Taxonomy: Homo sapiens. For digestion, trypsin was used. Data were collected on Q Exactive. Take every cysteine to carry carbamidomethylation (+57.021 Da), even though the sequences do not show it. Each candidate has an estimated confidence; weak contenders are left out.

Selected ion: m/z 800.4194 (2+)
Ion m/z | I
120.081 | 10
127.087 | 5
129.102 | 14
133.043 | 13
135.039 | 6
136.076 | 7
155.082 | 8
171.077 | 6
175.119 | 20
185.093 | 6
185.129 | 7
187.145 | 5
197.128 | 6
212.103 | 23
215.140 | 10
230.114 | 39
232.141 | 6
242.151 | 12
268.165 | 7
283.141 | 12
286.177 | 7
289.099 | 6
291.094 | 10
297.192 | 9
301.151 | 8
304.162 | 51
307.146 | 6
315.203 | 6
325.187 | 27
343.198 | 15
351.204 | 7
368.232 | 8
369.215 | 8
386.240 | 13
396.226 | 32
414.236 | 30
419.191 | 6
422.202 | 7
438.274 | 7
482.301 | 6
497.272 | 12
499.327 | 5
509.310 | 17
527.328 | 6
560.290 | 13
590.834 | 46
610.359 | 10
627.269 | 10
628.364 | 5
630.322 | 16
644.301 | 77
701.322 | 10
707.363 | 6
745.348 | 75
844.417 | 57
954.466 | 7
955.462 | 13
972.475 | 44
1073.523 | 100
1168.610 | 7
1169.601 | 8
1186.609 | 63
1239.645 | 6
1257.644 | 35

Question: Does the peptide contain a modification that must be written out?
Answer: Negative.

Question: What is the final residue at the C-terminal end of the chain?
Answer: That is arginine (R).

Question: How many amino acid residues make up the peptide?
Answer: 15 residues long.

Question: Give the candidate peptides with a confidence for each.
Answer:
1. GATLALTQVTPQDER - 99%

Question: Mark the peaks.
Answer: 1073.52: y9+, 644.30: y5+, 745.35: y6+, 1186.61: y10+, 844.42: y7+, 304.16: y2+, 972.48: y8+, 230.11: b3+, 1257.64: y11+, 396.23: b5-H2O+, 414.24: b5+, 325.19: b4-H2O+, 212.10: b3-H2O+, 175.12: y1+, 509.31: b6-H2O+, 343.20: b4+, 386.24: a5+, 610.36: b7-H2O+, 215.14: internal-TL, 627.27: y5-NH3+, 954.47: y8-H2O+, 268.17: internal-ATL-H2O, 286.18: internal-ATL, 185.13: internal-LA, 1239.65: y11-H2O+, 197.13: internal-TL-H2O, 315.20: a4+, 419.19: y3+, 187.15: internal-TL-CO, 628.36: b7+

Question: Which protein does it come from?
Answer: Cell surface glycoprotein MUC18 (MCAM, P43121), residues 98 to 112.

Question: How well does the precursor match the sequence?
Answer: The calculated m/z is 800.4205, so the error is -1.3 ppm.

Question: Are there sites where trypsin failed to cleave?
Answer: There are none.